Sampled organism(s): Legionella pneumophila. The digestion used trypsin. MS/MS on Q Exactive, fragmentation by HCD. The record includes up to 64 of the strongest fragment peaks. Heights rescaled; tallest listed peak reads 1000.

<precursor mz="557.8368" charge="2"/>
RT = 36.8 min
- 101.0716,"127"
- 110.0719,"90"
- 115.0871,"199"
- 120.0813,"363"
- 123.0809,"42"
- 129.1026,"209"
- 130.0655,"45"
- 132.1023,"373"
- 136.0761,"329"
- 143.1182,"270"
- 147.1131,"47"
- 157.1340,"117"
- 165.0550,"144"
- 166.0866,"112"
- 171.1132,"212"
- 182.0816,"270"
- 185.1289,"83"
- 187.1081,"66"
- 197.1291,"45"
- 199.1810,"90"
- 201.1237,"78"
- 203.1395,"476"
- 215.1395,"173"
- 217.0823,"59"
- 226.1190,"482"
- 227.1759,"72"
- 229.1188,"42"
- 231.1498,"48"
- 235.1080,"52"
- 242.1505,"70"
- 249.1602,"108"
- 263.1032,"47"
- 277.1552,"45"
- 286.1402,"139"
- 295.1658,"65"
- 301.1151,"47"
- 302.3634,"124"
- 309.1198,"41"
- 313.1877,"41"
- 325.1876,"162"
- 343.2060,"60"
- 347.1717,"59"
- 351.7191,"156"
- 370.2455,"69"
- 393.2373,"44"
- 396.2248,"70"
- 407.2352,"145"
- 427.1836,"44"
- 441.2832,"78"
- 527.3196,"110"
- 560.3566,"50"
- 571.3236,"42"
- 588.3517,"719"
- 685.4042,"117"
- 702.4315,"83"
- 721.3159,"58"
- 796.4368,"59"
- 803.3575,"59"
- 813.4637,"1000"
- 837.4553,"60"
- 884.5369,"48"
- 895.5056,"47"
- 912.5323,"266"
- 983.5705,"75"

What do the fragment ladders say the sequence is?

The precursor ion at m/z 557.8368 carries charge 2+, so its neutral mass is 1113.659 Da.

y series from the C-terminal end, starting value H2O + H+ (19.018):
y1 132.1023: +113.0845 = L/I
y2 203.1395: +71.0372 = A
y? 527.3196: +324.1801 = an unresolved gap
MH+ exceeds the last y ion by 587.35, corresponding to an unresolved gap

Take a proton (1.007) as the start and read the b series from the N-terminus:
b? 370.2455: +369.2382 = an unresolved gap
b? 441.2832: +71.0377 = A
b? 588.3517: +147.0685 = F
b? 685.4042: +97.0525 = P
b? 813.4637: +128.0595 = Q
b? 912.5323: +99.0686 = V
b? 983.5705: +71.0382 = A
Gap from the last b ion to MH+ - H2O: 113.09 = L/I

Reading, N- to C-terminus: {369.2382}AFPQVAL (unresolved stretches are given as masses). Each L may be isoleucine.

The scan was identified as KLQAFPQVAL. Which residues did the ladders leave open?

369.2382 = KLQ (calculated 369.238)
Peptide mass: 1113.655 Da (calculated).

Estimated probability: 0.99
Annotation:
101.0716  Q immonium
120.0813  F immonium
132.1023  y1
143.1182  internal-VA-CO
171.1132  internal-VA
185.1289  y2-H2O
203.1395  y2
226.1190  internal-PQ
242.1505  internal-LQ
313.1877  internal-LQA
325.1876  internal-PQV
343.2060  b6^2
347.1717  internal-QAF
370.2455  b3
396.2248  internal-PQVA
407.2352  b7^2
441.2832  b4
527.3196  y5
560.3566  a5
571.3236  b5-NH3
588.3517  b5
685.4042  b6
796.4368  b7-NH3
813.4637  b7
884.5369  a8
895.5056  b8-NH3
912.5323  b8
983.5705  b9